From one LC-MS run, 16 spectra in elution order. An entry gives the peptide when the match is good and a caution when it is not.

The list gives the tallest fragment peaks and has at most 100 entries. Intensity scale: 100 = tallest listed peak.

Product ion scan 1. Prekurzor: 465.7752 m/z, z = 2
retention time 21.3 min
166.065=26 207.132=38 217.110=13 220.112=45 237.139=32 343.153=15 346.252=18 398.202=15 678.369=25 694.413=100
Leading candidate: VHPHTALR
Conf.: 60%
Matched peaks:
- 694.413: y6
- 237.139: b2

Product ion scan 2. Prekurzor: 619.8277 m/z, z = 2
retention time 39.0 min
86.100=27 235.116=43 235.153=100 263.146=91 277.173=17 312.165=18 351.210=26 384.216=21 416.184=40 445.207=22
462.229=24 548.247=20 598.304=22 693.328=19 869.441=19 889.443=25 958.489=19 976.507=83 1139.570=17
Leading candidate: VYAQSEISDVK
Conf.: 90%
Theoretical neutral mass: 1237.6190 Da | Error: +17.6 ppm | Stretches of unproven order: A3-Q4, S5-K11
Matched peaks:
- 235.153: a2
- 263.146: b2
- 976.507: y9
- 416.184: int. AQSE
- 462.229: b4
- 445.207: b4-NH3
- 958.489: y9-H2O
- 1139.570: y10

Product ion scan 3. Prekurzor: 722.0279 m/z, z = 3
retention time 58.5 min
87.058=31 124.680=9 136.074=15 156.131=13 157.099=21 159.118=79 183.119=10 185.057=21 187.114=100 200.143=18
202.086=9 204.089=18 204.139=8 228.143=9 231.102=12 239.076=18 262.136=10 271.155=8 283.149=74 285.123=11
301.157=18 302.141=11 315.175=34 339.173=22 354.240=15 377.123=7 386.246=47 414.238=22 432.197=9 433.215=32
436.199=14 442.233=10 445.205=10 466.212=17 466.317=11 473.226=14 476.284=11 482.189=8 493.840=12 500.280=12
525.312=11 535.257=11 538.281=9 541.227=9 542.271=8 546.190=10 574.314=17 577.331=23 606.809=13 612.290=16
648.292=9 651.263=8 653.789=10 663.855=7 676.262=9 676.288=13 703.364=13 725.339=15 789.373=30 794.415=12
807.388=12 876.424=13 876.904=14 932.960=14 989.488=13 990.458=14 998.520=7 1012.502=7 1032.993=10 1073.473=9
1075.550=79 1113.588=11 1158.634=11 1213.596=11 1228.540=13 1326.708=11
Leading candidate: VSNLYDM[+15.9949]IHPNASETTTVR
Conf.: 90%
Theoretical neutral mass: 2163.0266 Da | Error: +16.3 ppm | Stretches of unproven order: Y5-I8, P10-E14, T16-R19
Matched peaks:
- 187.114: b2
- 159.118: a2
- 1075.550: y10
- 283.149: b3-H2O
- 386.246: a4
- 315.175: int. SNL
- 87.058: N immonium
- 577.331: y5
- 414.238: b4
- 301.157: b3
- 136.074: Y immonium
- 606.809: y11²⁺
- 989.488: y17²⁺
- 476.284: y4
- 1032.993: y18²⁺
- 538.281: y10²⁺

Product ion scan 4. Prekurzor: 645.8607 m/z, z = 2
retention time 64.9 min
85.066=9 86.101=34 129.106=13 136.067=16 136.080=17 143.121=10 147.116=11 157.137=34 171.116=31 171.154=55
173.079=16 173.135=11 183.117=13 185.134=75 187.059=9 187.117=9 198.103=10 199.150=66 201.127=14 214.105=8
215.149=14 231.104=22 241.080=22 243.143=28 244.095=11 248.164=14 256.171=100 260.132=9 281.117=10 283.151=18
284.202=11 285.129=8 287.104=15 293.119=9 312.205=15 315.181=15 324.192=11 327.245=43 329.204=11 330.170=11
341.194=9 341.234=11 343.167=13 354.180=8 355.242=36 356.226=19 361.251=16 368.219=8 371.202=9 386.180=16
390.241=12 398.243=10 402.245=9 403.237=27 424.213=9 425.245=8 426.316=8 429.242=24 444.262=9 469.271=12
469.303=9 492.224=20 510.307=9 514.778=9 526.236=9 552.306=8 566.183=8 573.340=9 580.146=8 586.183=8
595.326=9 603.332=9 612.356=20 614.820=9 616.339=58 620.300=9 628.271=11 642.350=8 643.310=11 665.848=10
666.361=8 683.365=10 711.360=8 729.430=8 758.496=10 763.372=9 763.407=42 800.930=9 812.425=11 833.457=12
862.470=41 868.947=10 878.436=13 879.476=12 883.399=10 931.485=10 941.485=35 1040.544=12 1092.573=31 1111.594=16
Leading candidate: VVTEVFPSVDAK
Conf.: 90%
Theoretical neutral mass: 1289.6867 Da | Error: +15.6 ppm | Stretches of unproven order: T3-E4, P7-A11
Matched peaks:
- 199.150: b2
- 616.339: y6
- 171.154: a2
- 763.407: y7
- 862.470: y8
- 1092.573: y10
- 429.242: b4
- 201.127: y2-NH3
- 129.106: y1-H2O
- 147.116: y1
- 330.170: int. VTE
- 510.307: b5-H2O
Probable second peptide in the scan: ALAVVGGGDSAVEEANHLTK/3 at m/z 646.68, with b2 185.134, y2 248.164, b3 256.171, b4 355.242, y3 361.251, y5 612.356, y8 941.485, y9 1040.544, y10 1111.594

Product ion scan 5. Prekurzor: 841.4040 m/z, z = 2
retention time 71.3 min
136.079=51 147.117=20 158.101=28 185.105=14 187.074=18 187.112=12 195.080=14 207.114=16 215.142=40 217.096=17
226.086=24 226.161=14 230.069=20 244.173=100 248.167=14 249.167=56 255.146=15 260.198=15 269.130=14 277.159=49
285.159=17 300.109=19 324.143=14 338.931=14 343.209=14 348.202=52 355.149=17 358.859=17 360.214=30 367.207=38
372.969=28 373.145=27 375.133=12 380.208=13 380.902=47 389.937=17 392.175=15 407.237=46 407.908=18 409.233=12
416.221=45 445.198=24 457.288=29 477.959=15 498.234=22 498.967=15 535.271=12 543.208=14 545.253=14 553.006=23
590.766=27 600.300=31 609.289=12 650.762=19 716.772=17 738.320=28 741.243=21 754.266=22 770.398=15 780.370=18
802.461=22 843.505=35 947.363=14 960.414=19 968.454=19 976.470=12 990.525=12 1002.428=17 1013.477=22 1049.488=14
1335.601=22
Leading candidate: YLASAYSFEENM[+15.9949]IK
Conf.: 90%
Theoretical neutral mass: 1680.7705 Da | Error: +13.6 ppm | Stretches of unproven order: Y1-L2, S4-Y6, S7-N11
Matched peaks:
- 249.167: a2
- 348.202: b3
- 136.079: a1
- 277.159: b2
- 407.237: y3
- 457.288: y4-CH4SO
- 373.145: int. EEN
- 498.234: y8-H2O²⁺
- 1013.477: y8
- 147.117: y1
- 260.198: y2
- 343.209: int. LASA

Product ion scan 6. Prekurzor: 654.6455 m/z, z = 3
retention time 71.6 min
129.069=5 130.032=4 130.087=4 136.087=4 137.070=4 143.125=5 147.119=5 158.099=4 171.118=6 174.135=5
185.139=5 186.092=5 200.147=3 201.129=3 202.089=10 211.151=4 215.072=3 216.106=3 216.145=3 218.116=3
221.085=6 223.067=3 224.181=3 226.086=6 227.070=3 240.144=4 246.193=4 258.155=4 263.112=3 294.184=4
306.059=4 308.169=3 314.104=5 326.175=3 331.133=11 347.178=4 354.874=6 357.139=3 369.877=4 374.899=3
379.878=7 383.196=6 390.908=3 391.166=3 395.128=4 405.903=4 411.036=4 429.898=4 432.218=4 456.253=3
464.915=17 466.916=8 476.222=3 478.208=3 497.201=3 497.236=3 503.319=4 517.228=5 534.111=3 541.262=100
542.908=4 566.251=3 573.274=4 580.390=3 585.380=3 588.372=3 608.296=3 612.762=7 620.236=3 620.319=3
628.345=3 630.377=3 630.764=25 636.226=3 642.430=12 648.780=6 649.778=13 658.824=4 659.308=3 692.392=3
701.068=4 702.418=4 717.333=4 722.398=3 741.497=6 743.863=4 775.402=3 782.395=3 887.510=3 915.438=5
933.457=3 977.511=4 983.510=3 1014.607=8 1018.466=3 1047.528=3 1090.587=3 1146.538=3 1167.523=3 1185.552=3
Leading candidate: SNEFPAGIQHGSDFNWR
Conf.: 90%
Theoretical neutral mass: 1960.8816 Da | Error: +16.8 ppm | Stretches of unproven order: S1-N2, P5-A6, G7-I8, G11-R17
Matched peaks:
- 541.262: b10²⁺
- 331.133: b3
- 202.089: b2
- 314.104: b3-NH3
- 432.218: y7-H2O²⁺
- 658.824: y11²⁺
- 158.099: y1-NH3
- 478.208: b4
- 1146.538: y9
- 391.166: int. NEF
- 1018.466: y8

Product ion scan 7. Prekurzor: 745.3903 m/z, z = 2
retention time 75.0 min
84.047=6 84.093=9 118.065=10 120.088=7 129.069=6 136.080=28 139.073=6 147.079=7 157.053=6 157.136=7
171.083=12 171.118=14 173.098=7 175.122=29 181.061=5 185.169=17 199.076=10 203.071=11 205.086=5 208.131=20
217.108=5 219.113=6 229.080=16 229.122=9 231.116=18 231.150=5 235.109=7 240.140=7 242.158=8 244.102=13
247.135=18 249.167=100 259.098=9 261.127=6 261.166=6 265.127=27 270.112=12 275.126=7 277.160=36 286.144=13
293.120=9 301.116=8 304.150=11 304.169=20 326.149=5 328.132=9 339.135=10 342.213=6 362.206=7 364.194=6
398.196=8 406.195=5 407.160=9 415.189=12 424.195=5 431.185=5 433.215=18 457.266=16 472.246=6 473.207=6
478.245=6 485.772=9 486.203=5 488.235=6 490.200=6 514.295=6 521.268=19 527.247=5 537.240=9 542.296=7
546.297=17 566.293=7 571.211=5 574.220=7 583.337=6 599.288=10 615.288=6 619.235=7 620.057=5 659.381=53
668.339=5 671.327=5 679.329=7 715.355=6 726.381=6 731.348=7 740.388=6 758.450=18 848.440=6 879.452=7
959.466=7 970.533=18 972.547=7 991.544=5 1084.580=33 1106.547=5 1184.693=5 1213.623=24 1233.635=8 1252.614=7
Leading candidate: IYEGGPDVLLEER
Conf.: 99%
Theoretical neutral mass: 1488.7460 Da | Error: +13.4 ppm | Stretches of unproven order: I1-Y2, P6-D7
Matched peaks:
- 249.167: a2
- 659.381: y5
- 277.160: b2
- 1084.580: y10
- 175.122: y1
- 136.080: Y immonium
- 1213.623: y11
- 304.169: y2
- 433.215: y3
- 758.450: y6
- 970.533: y8
- 546.297: y4
- 270.112: int. GPD
- 599.288: b6-H2O
- 407.160: int. YEGG
- 485.772: y8²⁺
- 84.047: E-H2O immonium

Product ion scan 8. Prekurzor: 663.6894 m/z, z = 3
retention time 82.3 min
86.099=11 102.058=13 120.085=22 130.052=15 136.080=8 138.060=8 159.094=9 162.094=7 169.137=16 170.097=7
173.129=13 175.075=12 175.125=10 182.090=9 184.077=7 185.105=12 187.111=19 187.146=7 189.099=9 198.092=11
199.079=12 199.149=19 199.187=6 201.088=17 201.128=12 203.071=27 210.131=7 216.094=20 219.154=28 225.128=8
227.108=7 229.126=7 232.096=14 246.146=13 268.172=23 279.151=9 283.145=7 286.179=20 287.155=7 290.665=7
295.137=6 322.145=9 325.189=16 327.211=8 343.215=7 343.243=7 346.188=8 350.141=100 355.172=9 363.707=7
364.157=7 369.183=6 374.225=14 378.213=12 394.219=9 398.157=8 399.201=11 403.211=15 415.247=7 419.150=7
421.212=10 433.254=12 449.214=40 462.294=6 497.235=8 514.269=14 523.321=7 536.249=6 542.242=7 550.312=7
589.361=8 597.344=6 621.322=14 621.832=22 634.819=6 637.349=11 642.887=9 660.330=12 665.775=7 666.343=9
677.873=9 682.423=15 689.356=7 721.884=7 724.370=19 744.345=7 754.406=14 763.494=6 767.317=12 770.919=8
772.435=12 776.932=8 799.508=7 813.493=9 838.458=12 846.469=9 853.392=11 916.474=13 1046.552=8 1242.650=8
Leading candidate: SDFVVSLPVQYHNIQSR
Conf.: 90%
Theoretical neutral mass: 1988.0116 Da | Error: +17.5 ppm | Stretches of unproven order: S1-D2, V5-S6, P8-Y11, H12-S16
Matched peaks:
- 350.141: b3
- 449.214: b4
- 203.071: b2
- 268.172: int. VVS-H2O
- 120.085: F immonium
- 286.179: int. VVS
- 325.189: int. PVQ
- 514.269: y8-H2O²⁺
- 754.406: y6
- 621.322: y10²⁺
- 175.075: a2
- 433.254: int. FVVS
- 86.099: L/I immonium
- 421.212: a4
- 175.125: y1
- 677.873: y11²⁺
- 322.145: a3
- 770.919: y13²⁺
- 136.080: Y immonium
- 369.183: y6-NH3²⁺

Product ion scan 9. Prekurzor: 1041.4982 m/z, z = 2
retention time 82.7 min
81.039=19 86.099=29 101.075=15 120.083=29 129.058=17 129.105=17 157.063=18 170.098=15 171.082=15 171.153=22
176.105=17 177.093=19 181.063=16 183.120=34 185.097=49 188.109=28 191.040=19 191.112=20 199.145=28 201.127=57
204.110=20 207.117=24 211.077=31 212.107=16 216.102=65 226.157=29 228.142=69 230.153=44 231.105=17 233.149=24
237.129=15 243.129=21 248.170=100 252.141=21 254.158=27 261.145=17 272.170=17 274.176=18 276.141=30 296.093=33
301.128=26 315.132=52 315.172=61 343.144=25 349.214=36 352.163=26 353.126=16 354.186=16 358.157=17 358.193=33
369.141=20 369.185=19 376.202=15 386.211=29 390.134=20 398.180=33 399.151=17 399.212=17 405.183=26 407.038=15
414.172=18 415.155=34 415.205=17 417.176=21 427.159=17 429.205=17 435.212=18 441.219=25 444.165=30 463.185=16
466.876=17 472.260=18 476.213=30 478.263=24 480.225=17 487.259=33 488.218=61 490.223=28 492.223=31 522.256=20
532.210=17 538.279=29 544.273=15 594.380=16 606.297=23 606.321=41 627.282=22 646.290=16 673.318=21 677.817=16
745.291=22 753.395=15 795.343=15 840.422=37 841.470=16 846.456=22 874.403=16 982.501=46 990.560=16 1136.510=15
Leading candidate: ASLNTESYFSAASFQETTK
Conf.: 99%
Theoretical neutral mass: 2080.9589 Da | Error: +11.0 ppm | Stretches of unproven order: A1-L3, E6-S10, T18-K19
Matched peaks:
- 248.170: y2
- 315.172: int. SLN
- 982.501: y9
- 230.153: y2-H2O
- 606.321: y5
- 840.422: y7
- 349.214: y3
- 487.259: b5
- 398.180: int. SYF
- 492.223: int. SFQE
- 86.099: L/I immonium
- 120.083: F immonium
- 386.211: b4
- 254.158: b3-H2O
- 405.183: int. FQE
- 478.263: y4
- 369.185: b4-NH3
- 129.105: y1-H2O
- 272.170: b3
- 753.395: y6
- 101.075: Q immonium

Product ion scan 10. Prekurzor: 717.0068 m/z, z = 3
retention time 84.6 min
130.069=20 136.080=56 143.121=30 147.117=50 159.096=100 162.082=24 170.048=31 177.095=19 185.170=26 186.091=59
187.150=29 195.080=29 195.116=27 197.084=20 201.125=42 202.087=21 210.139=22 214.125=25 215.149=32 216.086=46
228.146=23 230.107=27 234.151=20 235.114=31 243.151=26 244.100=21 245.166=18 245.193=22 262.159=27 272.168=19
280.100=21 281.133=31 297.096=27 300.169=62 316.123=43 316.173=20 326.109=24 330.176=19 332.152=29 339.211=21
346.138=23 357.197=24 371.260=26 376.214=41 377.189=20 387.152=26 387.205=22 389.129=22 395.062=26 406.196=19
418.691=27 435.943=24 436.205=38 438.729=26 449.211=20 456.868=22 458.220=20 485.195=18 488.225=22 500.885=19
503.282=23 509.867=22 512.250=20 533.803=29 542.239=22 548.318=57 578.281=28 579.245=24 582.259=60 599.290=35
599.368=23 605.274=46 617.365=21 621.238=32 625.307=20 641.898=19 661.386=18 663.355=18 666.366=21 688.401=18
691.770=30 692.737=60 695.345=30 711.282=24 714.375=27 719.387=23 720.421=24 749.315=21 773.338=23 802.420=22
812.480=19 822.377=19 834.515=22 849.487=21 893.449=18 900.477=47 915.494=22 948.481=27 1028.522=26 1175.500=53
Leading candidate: NAEGQVIYVAEYEYNSDGK
Conf.: 90%
Theoretical neutral mass: 2147.9647 Da | Error: +15.7 ppm | Stretches of unproven order: N1-A2, E3-V6, I7-V9, A10-E11, Y12-N15, S16-G18
Matched peaks:
- 582.259: b6-NH3
- 186.091: b2
- 136.080: Y immonium
- 1175.500: y10
- 147.117: y1
- 599.290: b6
- 695.345: b7-NH3
- 1028.522: b10-NH3
- 579.245: y10-H2O²⁺
- 488.225: y8²⁺
- 406.196: y4

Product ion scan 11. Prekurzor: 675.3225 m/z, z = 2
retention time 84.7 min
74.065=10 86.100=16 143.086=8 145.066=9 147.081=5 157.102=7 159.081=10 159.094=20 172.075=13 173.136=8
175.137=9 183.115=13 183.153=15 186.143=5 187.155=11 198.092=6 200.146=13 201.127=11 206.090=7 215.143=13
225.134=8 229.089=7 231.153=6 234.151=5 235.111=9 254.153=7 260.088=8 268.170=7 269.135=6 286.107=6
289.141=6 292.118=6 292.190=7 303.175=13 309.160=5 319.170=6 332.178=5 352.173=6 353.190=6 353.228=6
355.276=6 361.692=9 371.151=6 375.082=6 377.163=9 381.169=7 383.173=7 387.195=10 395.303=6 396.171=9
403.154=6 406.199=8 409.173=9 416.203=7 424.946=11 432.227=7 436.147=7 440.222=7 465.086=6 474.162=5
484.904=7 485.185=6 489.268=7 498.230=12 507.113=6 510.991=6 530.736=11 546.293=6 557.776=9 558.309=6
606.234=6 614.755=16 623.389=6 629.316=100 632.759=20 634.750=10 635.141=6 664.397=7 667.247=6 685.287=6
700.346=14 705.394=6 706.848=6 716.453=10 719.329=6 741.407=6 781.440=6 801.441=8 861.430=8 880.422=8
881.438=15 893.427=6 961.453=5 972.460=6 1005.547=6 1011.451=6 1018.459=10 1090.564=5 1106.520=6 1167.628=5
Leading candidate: SGDINYHMLDGK
Conf.: 90%
Theoretical neutral mass: 1348.6082 Da | Error: +16.5 ppm | Stretches of unproven order: S1-G2, I4-N5, H7-L9, D10-K12
Matched peaks:
- 86.100: L/I immonium
- 700.346: y6
- 145.066: b2
- 260.088: b3
- 432.227: y7²⁺
- 546.293: y5-NH3
- 319.170: y3
- 1090.564: y9

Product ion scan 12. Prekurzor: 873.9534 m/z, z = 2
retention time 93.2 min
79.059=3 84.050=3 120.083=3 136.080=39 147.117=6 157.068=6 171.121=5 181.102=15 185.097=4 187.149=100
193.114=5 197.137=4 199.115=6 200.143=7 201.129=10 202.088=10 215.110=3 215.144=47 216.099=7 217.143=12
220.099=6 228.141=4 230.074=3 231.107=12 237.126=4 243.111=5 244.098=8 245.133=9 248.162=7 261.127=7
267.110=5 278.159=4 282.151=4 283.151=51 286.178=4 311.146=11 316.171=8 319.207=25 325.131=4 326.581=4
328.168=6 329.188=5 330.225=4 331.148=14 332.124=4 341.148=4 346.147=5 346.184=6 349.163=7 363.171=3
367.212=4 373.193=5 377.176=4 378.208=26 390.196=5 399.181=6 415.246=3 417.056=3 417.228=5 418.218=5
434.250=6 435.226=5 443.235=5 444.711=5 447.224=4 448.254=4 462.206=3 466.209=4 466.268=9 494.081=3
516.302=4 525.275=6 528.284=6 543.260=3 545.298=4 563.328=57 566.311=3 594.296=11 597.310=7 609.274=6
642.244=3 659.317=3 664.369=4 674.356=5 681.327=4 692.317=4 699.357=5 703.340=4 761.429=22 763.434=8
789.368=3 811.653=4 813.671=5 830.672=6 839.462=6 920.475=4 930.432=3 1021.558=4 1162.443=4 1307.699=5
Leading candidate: TLYFSNIM[+15.9949]PTPFTAK
Conf.: 99%
Theoretical neutral mass: 1745.8698 Da | Error: +12.8 ppm | Stretches of unproven order: T1-L2, S5-N6, T13-A14
Matched peaks:
- 187.149: a2
- 563.328: y5
- 215.144: b2
- 136.080: Y immonium
- 378.208: b3
- 319.207: y3
- 761.429: y7
- 594.296: b5-H2O
- 201.129: y2-NH3
- 466.268: y4
- 200.143: y2-H2O
- 328.168: int. TPF-H2O
- 147.117: y1
- 839.462: b7
- 346.184: int. TPF
- 525.275: b4
- 443.235: int. PTPF
- 346.147: int. M[+15.9949]PT
- 664.369: y6
- 545.298: y5-H2O
- 448.254: y4-H2O
- 447.224: int. TPFT
- 1021.558: y9
- 197.137: b2-H2O
- 120.083: F immonium
- 462.206: int. SNIM[+15.9949]

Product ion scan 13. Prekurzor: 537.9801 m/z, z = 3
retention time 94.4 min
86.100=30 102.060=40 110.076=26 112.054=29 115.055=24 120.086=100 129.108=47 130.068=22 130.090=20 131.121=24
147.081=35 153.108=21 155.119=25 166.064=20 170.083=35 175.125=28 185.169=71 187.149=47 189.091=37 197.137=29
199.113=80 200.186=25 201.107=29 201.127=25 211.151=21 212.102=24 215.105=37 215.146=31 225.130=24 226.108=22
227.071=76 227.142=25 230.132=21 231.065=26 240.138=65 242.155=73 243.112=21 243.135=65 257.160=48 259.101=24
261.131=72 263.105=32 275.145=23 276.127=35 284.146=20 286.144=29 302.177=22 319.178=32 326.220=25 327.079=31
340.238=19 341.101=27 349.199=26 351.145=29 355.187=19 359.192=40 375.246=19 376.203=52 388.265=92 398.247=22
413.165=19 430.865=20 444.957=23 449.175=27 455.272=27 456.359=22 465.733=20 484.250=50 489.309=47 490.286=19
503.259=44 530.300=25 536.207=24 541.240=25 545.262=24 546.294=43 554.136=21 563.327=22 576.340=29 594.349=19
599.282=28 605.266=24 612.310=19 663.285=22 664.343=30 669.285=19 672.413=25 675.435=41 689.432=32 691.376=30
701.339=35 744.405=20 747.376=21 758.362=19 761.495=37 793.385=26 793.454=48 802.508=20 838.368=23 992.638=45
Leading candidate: IVQNPEELLSTLQK
Conf.: 90%
Theoretical neutral mass: 1610.8879 Da | Error: +18.9 ppm | Stretches of unproven order: I1-N4, P5-E7, L12-K14
Matched peaks:
- 388.265: y3
- 185.169: a2
- 257.160: y2-H2O
- 489.309: y4
- 102.060: E immonium
- 689.432: y6
- 86.100: L/I immonium
- 664.343: b6-NH3
- 691.376: y12-H2O²⁺
- 576.340: y5
- 455.272: b4
- 793.385: b7-NH3
- 672.413: y6-NH3
- 802.508: y7
- 130.090: y1-NH3

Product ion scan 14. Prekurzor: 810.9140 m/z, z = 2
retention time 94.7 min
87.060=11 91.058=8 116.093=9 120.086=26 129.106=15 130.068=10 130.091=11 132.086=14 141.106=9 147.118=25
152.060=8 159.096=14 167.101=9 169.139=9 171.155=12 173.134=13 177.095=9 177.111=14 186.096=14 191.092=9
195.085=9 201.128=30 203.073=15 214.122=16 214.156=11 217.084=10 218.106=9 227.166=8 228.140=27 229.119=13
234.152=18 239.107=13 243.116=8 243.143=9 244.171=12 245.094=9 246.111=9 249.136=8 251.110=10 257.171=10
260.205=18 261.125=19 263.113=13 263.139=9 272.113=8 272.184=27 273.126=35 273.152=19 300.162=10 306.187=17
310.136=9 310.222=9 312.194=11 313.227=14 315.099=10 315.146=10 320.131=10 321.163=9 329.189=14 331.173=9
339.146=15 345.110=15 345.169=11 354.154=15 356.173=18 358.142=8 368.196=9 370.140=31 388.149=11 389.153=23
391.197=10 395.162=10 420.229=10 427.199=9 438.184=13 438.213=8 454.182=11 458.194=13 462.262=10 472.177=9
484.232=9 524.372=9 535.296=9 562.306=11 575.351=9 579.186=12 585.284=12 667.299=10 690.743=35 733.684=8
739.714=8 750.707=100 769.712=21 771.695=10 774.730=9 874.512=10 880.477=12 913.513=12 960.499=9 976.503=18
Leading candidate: IWNDM[+15.9949]AELGIDLSK
Conf.: 90%
Theoretical neutral mass: 1619.7865 Da | Error: +16.6 ppm | Stretches of unproven order: I1-W2, N3-A6, E7-G9, D11-L12
Matched peaks:
- 272.184: a2
- 147.118: y1
- 234.152: y2
- 129.106: y1-H2O
- 159.096: W immonium
- 130.091: y1-NH3
- 87.060: N immonium
- 874.512: y8
- 300.162: b2
- 462.262: y4
- 575.351: y5

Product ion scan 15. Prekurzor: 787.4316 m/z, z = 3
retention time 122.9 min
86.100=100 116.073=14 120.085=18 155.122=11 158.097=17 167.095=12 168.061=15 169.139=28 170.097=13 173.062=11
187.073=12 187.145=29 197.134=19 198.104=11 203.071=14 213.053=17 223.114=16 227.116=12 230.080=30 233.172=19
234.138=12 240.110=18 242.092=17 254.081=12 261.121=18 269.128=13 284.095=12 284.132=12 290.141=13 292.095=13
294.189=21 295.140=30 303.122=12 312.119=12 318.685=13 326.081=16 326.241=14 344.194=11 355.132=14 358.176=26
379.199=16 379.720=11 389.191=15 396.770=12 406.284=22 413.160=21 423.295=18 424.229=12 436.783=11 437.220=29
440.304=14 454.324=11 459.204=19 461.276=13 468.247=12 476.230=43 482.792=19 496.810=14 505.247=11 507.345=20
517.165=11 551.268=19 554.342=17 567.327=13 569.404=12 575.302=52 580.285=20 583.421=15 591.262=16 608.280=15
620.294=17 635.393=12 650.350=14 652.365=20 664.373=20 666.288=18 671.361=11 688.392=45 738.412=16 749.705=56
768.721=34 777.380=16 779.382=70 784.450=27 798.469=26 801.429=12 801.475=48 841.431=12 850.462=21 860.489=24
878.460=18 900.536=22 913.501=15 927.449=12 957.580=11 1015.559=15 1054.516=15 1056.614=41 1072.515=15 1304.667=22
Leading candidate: GRFDVILVDSSDPVGPAEVLFK
Conf.: 99%
Theoretical neutral mass: 2359.2424 Da | Error: +13.0 ppm | Stretches of unproven order: G1-D4, S10-D12, P13-V14, P16-A17, E18-L20, F21-K22
Matched peaks:
- 86.100: L/I immonium
- 779.382: b15²⁺
- 575.302: b5
- 801.475: b7
- 688.392: b6
- 476.230: b4
- 1056.614: y10
- 784.450: b7-NH3
- 860.489: y8
- 900.536: b8
- 1304.667: b12
- 294.189: y2
- 664.373: y13-H2O²⁺
- 459.204: b4-NH3
- 120.085: F immonium
- 1015.559: b9
- 635.393: y5
- 671.361: b6-NH3

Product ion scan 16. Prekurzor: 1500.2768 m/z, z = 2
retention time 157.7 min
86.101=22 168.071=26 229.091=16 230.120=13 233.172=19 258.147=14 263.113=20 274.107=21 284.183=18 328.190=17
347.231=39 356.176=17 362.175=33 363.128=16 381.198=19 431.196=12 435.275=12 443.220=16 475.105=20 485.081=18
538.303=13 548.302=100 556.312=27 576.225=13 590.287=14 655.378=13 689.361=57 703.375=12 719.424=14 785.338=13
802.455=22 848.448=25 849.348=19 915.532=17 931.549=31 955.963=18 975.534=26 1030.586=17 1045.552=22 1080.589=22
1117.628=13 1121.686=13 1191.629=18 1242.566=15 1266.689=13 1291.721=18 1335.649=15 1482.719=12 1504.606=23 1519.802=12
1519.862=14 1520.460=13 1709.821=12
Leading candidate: VFDVVELLDLFEVFETEQEAVNSLSK
Conf.: 90%
Theoretical neutral mass: 2998.5063 Da | Error: +10.9 ppm | Stretches of unproven order: V1-D3, V4-E6, L10-F11, E12-E17, Q18-V21, N22-S23, L24-K26
Matched peaks:
- 548.302: y5
- 689.361: b6
- 347.231: y3
- 362.175: b3
- 975.534: y9
- 86.101: L/I immonium
- 802.455: b7
- 915.532: b8
- 328.190: int. VVE
- 1030.586: b9
- 443.220: b4-H2O
- 1709.821: y15

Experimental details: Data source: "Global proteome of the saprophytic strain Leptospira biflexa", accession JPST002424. Digestion was done with trypsin. Data acquired on Q Exactive.